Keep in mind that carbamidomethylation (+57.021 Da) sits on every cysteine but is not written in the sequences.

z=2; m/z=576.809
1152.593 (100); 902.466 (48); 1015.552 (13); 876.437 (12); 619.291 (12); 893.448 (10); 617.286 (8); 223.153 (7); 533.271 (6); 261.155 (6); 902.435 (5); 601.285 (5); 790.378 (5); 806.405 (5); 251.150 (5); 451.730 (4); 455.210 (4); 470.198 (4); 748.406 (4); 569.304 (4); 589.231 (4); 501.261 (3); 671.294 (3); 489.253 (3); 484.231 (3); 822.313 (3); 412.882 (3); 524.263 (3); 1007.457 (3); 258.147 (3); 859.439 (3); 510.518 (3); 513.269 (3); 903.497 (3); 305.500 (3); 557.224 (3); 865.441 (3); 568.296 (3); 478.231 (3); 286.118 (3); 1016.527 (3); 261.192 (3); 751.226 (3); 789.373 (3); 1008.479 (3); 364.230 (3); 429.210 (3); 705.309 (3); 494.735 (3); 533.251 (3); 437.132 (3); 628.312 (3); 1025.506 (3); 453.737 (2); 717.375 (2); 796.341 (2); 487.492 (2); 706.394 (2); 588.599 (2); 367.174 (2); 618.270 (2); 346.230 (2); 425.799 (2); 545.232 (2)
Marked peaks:
- y7, 902.466
- y8, 1015.552
- a2, 223.153
- y4, 533.271
- b2, 251.150
- y7^2+, 451.730
- b6, 748.406
- b7-18, 859.439
- p-17^2+, 568.296
- y6, 789.373
- b3, 364.230
- b3-18, 346.230
Proposed peptide: HILQQQETR (99%)
PTMs: none | Chemical formula: C48H81N17O16 | Calculated mass: 1151.6047 Da | Matched intensity: 26% | Cleavages seen: 5 of 8 | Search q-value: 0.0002 | From protein: Probable helicase with zinc finger domain (HELZ, P42694) | Location: 684-692 | Precursor neutral mass: 1151.603 Da | Stretches of unproven order: E7-R9

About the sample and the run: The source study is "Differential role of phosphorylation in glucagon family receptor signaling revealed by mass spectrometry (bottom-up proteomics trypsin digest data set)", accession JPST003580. Biological source: Homo sapiens. The sample: strain: FreeStyle 293-F; material: cells; treatment: vehicle (DMSO); time: 10 min. For digestion, trypsin was used.